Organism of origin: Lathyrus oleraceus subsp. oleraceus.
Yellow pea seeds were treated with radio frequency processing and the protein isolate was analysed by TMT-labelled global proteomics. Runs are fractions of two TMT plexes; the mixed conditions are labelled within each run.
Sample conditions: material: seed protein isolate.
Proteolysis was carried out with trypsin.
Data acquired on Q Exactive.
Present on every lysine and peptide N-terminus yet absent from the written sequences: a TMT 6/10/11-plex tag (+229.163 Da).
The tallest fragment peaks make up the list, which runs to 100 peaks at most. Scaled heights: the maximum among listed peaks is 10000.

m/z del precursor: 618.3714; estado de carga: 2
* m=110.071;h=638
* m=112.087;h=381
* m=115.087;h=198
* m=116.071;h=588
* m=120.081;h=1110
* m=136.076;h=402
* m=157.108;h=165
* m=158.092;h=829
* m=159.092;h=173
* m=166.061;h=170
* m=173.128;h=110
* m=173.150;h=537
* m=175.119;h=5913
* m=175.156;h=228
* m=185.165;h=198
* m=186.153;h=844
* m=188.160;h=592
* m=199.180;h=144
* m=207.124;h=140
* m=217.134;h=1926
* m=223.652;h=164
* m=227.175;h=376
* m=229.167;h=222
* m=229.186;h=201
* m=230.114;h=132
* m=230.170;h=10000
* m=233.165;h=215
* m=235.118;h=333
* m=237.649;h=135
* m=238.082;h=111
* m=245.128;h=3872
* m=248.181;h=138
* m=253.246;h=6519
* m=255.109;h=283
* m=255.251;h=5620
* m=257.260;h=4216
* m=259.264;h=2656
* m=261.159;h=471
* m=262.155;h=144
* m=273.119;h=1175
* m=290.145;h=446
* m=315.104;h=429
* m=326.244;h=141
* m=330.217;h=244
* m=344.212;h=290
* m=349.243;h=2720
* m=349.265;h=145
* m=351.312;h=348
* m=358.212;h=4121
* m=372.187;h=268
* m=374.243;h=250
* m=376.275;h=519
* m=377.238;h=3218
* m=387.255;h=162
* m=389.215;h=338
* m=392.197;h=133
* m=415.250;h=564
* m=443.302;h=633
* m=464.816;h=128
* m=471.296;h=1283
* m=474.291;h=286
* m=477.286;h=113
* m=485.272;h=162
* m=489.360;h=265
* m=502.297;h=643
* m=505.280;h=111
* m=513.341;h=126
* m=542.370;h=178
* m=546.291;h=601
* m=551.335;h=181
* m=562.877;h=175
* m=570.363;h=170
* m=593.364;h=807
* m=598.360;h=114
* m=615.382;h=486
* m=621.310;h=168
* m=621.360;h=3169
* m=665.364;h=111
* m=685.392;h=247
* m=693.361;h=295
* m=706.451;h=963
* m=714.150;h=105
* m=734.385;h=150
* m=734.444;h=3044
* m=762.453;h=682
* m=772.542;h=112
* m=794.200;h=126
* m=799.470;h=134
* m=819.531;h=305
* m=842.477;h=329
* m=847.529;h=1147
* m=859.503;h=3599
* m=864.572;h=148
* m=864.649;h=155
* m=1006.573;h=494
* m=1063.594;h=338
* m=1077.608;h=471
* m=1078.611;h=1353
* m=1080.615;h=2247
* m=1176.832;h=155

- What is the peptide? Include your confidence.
  FPFLLVDR
Reliability: almost certain

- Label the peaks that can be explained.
  230.170 [whole tag], 175.119 [y1], 358.212 [int. PFL], 859.503 [y7], 377.238 [b1], 621.360 [b3], 734.444 [b4], 349.243 [a1], 471.296 [int. PFLL], 273.119 [y2-NH3], 847.529 [b5], 120.081 [imm. F], 706.451 [a4], 158.092 [y1-NH3], 593.364 [a3], 762.453 [y6], 502.297 [y4], 615.382 [y5], 290.145 [y2], 112.087 [imm. R-NH3], 389.215 [y3], 842.477 [y7-NH3], 819.531 [a5], 474.291 [b2], 372.187 [y3-NH3], 374.243 [int. FLL], 685.392 [int. PFLLVD], 570.363 [int. PFLLV], 157.108 [y1-H2O], 485.272 [y4-NH3], 326.244 [int. LLV], 598.360 [y5-NH3]

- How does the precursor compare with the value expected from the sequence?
  The theoretical value, m/z 618.3711, yields a relative error of +0.5 ppm.

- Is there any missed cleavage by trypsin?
  None.

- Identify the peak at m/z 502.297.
  The ion at m/z 502.297 is y4, corresponding to the last 4 residues (LVDR), charge 1+.

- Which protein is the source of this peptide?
  3-hydroxyacyl-[acyl-carrier-protein] dehydratase (KIW84_072486, A0A9D4VLV9, Pisum sativum), residues 88 to 95.